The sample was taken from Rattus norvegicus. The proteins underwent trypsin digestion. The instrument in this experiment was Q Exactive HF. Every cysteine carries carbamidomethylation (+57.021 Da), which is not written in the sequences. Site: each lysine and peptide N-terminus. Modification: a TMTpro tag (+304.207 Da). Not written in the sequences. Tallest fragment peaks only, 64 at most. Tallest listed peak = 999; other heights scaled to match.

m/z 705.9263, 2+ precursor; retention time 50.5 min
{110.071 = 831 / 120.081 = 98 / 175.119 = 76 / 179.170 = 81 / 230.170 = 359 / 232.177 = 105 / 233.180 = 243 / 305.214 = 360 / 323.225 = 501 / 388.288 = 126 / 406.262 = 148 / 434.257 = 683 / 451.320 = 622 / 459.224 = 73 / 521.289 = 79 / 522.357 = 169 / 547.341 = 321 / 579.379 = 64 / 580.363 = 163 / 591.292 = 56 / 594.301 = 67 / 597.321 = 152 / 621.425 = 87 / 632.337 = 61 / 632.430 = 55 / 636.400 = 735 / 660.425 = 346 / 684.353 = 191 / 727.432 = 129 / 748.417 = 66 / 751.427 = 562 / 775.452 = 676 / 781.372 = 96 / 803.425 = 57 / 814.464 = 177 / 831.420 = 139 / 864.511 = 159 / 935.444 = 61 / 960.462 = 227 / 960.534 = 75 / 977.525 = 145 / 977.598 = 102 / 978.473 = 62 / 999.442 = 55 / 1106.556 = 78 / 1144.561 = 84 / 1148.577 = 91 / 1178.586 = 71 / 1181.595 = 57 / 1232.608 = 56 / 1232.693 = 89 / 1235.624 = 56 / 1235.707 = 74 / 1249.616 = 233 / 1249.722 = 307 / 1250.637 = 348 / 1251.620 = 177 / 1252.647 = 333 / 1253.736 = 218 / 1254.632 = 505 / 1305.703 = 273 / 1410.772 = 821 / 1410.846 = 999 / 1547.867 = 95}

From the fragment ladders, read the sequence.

Precursor m/z 705.9263, charge 2+, neutral mass 1409.838 Da.

y series | from C-terminus | start H2O + H+ (19.018):
y1 451.320: +432.302 = K(+304.21)
y2 579.379: +128.059 = Q
y3 636.400: +57.021 = G
y4 751.427: +115.027 = D
y5 864.511: +113.084 = L/I
y6 977.598: +113.087 = L/I
The gap from the last y ion to the whole peptide (MH+) is 433.25, which corresponds to E with the terminal +304.21

Stepping through the b ions from the N-terminus, beginning from a proton (1.007):
b1 434.257: +433.250 = E with the terminal +304.21
b2 547.341: +113.084 = L/I
b3 660.425: +113.084 = L/I
b4 775.452: +115.027 = D
b6 960.534: +185.082 = tentatively A + N, or G + Q, order unknown
The last b ion falls 432.30 short of MH+ minus water, which corresponds to K(+304.21)

The spectrum matches EILDGQK, whose calculated mass is 1409.838 Da. These steps cannot tell L from I.

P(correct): 99%
Fragment assignments:
451.320,y1
579.379,y2
636.400,y3
751.427,y4
864.511,y5
977.598,y6
434.257,b1
547.341,b2
660.425,b3
775.452,b4
960.534,b6
814.464,b5-H2O
406.262,a1
632.430,a3
1410.846,prec
305.214,intact tag